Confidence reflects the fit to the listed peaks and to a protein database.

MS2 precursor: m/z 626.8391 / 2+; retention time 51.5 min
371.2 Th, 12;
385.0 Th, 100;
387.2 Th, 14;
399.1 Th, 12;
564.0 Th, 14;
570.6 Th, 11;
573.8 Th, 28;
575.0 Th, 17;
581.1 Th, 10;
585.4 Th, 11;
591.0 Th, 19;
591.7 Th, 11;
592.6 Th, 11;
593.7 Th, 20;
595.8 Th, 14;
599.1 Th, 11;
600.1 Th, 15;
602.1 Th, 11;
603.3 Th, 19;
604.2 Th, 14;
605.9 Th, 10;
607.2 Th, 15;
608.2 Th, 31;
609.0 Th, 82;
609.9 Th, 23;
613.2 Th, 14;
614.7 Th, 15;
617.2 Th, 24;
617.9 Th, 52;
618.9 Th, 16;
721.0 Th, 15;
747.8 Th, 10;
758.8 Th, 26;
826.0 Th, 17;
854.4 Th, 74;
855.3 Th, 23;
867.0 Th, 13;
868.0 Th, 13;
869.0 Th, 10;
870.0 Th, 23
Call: GPLMPVQQSAPK
ID confidence: low, 60%
Precursor neutral mass: 1251.664 Da
Fragment matches:
371.2 Th, 12 "a4";
385.0 Th, 100 "n/a";
387.2 Th, 14 "n/a";
399.1 Th, 12 "b4";
564.0 Th, 14 "n/a";
570.6 Th, 11 "n/a";
573.8 Th, 28 "n/a";
575.0 Th, 17 "n/a";
581.1 Th, 10 "n/a";
585.4 Th, 11 "n/a";
591.0 Th, 19 "n/a";
591.7 Th, 11 "n/a";
592.6 Th, 11 "n/a";
593.7 Th, 20 "n/a";
595.8 Th, 14 "n/a";
599.1 Th, 11 "n/a";
600.1 Th, 15 "n/a";
602.1 Th, 11 "n/a";
603.3 Th, 19 "n/a";
604.2 Th, 14 "n/a";
605.9 Th, 10 "n/a";
607.2 Th, 15 "n/a";
608.2 Th, 31 "n/a";
609.0 Th, 82 "n/a";
609.9 Th, 23 "n/a";
613.2 Th, 14 "n/a";
614.7 Th, 15 "n/a";
617.2 Th, 24 "n/a";
617.9 Th, 52 "precursor-H2O^2+";
618.9 Th, 16 "n/a";
721.0 Th, 15 "n/a";
747.8 Th, 10 "n/a";
758.8 Th, 26 "n/a";
826.0 Th, 17 "n/a";
854.4 Th, 74 "y8";
855.3 Th, 23 "y8 isotope";
867.0 Th, 13 "n/a";
868.0 Th, 13 "n/a";
869.0 Th, 10 "n/a";
870.0 Th, 23 "n/a"

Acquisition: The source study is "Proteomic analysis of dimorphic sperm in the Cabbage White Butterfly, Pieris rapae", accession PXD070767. The sample material stems from Pieris rapae rapae. The study characterizes the sperm proteome of the Cabbage White butterfly, comparing fertilizing eupyrene sperm with anucleate apyrene sperm. Sperm morphs were separated by panning from wild-caught adult males, pooled three males per biological replicate (six per morph), and analyzed label-free with technical replicates. Proteins were proteolysed with trypsin. Run on Orbitrap Fusion Lumos, fragmented with CID. The fragment scans are low resolution (about ±0.5 m/z).